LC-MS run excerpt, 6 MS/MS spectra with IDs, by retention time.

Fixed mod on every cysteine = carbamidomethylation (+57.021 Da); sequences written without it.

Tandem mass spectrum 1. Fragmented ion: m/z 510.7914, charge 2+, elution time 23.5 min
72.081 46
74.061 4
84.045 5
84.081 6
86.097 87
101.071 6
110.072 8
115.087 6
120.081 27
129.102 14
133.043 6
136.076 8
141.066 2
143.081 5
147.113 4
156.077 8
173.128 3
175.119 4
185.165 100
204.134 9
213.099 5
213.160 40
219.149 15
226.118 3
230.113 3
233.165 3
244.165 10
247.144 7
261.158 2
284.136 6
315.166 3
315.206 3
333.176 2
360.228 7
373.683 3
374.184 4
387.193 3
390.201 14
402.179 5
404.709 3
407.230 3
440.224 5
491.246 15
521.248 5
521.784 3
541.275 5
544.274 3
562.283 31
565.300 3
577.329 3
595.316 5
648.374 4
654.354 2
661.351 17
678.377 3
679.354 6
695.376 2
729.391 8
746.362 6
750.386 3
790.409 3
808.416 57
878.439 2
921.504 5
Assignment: VIFVATGEGK 99%
Assignments:
y1	147.113
y2	204.134
y3	333.176
y4	390.201
y5	491.246
y6	562.283
y7	661.351
y8	808.416
y8++	404.709
y9	921.504
b2	213.160
b3	360.228
y1-H2O	129.102
y3-H2O	315.166
y6-H2O	544.274
y8-H2O	790.409
a2	185.165
int(FV-CO)	219.149
int(ATG)	230.113
int(IF-CO)	233.165
int(FV)	247.144
int(IF)	261.158
imm(V)	72.081
imm(T)	74.061
imm(E-H2O)	84.045
imm(K-NH3)	84.081
imm(L/I)	86.097
imm(F)	120.081

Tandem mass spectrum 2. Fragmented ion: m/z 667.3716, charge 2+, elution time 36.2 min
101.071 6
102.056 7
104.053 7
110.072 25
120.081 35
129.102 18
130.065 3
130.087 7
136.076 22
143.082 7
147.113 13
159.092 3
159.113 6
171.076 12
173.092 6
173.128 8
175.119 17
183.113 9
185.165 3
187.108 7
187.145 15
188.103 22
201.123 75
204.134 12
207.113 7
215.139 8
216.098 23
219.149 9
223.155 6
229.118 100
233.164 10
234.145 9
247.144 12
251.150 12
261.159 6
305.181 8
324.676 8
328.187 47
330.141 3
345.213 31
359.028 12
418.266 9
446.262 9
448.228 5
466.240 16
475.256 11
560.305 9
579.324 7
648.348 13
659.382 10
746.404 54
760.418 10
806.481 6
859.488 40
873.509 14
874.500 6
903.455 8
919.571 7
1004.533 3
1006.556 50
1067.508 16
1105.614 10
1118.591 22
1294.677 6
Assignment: DLVFISVNTPTK 99%
Assignments:
y1	147.113
y3	345.213
y4	446.262
y5	560.305
y7	746.404
y8	859.488
y9	1006.556
y10	1105.614
b2	229.118
b3	328.187
b4	475.256
y1-H2O	129.102
y1-NH3	130.087
a2	201.123
int(SV-CO)	159.113
int(SV)	187.108
int(NT-CO)	188.103
int(NT)	216.098
int(VF-CO)	219.149
int(FI-CO)	233.164
int(VF)	247.144
int(FI)	261.159
imm(F)	120.081

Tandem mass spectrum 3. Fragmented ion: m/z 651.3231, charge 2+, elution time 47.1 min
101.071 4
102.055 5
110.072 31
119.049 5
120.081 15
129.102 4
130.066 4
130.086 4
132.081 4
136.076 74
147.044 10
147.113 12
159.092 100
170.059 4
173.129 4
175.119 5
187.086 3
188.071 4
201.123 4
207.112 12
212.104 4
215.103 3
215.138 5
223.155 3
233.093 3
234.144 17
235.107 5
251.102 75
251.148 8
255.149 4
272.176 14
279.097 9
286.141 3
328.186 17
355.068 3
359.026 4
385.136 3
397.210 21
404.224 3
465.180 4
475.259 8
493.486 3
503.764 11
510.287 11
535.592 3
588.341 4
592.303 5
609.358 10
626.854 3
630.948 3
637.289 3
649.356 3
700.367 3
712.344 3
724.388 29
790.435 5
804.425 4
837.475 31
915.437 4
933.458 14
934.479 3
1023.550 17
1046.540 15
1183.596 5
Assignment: DYWLDVLYSK 99%
Assignments:
y1	147.113
y2	234.144
y3	397.210
y4	510.287
y5	609.358
y6	724.388
y7	837.475
y8	1023.550
b2	279.097
b3	465.180
y1-H2O	129.102
y1-NH3	130.086
y8-NH3++	503.764
a2	251.102
int(DV)	215.103
int(LDV)	328.186
imm(Y)	136.076
imm(W)	159.092

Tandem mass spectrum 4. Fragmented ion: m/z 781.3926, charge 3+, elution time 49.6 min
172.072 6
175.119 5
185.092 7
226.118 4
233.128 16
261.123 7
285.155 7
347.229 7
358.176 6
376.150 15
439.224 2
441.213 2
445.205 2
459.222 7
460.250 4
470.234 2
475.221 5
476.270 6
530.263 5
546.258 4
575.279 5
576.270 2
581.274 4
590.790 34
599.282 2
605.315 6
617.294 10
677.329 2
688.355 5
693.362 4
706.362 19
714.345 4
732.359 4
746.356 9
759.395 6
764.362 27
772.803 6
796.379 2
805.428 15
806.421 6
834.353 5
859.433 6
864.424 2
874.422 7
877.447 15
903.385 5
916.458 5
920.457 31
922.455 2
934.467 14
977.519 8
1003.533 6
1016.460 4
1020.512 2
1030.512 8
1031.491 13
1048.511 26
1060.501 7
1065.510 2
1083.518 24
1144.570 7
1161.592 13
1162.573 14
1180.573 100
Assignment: SPPYTAFLGNLPYDVTEESIK via the M+1 peak 90%
Assignments:
y3	347.229
y4	476.270
y5	605.315
y6	706.362
y7	805.428
y8	920.457
y9	1083.518
y10	1180.573
y10++	590.790
y18++	1030.512
b2	185.092
b4	445.205
b5	546.258
b6	617.294
b7	764.362
b8	877.447
b9	934.467
b10	1048.511
b11	1161.592
y6-H2O	688.355
y9-H2O	1065.510
y10-H2O	1162.573
b6-H2O	599.282
b7-H2O	746.356
b8-H2O	859.433
b9-H2O	916.458
b10-NH3	1031.491
b11-NH3	1144.570
a10	1020.512
int(GN)	172.072
int(PY-CO)	233.128
int(PY)	261.123
int(LGN)	285.155
int(PPY)	358.176
int(PYD)	376.150
int(PPYT)	459.222
int(PYDV)	475.221
int(PPYTA)	530.263
int(PYDVT)	576.270
int(PPYTAF)	677.329
int(PYTAFL)	693.362

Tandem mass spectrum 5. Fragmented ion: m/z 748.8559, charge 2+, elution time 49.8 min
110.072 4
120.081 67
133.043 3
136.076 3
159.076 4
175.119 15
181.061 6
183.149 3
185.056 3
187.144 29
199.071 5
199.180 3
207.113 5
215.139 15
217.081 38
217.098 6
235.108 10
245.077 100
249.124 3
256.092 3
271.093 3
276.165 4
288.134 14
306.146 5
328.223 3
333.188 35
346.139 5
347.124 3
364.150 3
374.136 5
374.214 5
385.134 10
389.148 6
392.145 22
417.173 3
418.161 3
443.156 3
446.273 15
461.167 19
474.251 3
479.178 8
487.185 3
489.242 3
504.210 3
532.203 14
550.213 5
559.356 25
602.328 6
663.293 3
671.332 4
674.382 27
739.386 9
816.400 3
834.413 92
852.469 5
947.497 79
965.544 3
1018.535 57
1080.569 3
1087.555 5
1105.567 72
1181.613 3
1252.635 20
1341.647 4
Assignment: DEFSALCDLLGTR 99%
Assignments:
y1	175.119
y2	276.165
y3	333.188
y4	446.273
y5	559.356
y6	674.382
y7	834.413
y8	947.497
y8++	474.251
y9	1018.535
y10	1105.567
y11	1252.635
b2	245.077
b3	392.145
b4	479.178
b5	550.213
b6	663.293
y7-H2O	816.400
y10-H2O	1087.555
b3-H2O	374.136
b4-H2O	461.167
b5-H2O	532.203
a2	217.081
a3	364.150
int(SA)	159.076
int(FS-CO)	207.113
int(FS-H2O)	217.098
int(FS)	235.108
int(FSA-H2O)	288.134
int(FSA)	306.146
int(LCD)	389.148
imm(F)	120.081
imm(C(cam))	133.043

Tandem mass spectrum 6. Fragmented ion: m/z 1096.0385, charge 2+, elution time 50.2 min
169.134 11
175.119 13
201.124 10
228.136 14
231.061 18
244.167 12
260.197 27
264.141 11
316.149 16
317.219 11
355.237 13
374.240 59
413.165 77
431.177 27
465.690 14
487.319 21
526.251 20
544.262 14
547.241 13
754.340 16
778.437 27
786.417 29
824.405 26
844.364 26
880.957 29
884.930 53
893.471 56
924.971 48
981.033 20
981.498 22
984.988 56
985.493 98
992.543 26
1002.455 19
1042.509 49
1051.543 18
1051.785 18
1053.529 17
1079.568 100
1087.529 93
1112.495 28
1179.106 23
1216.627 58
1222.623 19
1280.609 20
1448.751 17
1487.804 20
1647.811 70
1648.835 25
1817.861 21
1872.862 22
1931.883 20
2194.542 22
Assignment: N(+0.98)DLSICGTLHSVDQYLNIK 99%
Assignments:
y2	260.197
y3	374.240
y4	487.319
y6	778.437
y7	893.471
y8	992.543
y9	1079.568
y10	1216.627
y13	1487.804
y14	1647.811
y14++	824.405
y15++	880.957
b2	231.061
b4	431.177
b5	544.262
b10	1112.495
b16	1817.861
b17	1931.883
b4-H2O	413.165
b5-H2O	526.251
b8-H2O	844.364
b12-H2O	1280.609
a3	316.149
p-NH3++	1087.529
int(LS)	201.124

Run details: Sampled organism(s): Homo sapiens. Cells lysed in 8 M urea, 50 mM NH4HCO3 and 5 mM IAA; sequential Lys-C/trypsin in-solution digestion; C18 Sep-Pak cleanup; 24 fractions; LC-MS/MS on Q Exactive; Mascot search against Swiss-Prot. Experimental condition: run type: fraction series; strain: Hep3B; material: cells; health: hepatocellular carcinoma; method: Q Exactive, data-dependent LC-MS/MS; fraction: fraction 10. The method of fragmentation was HCD.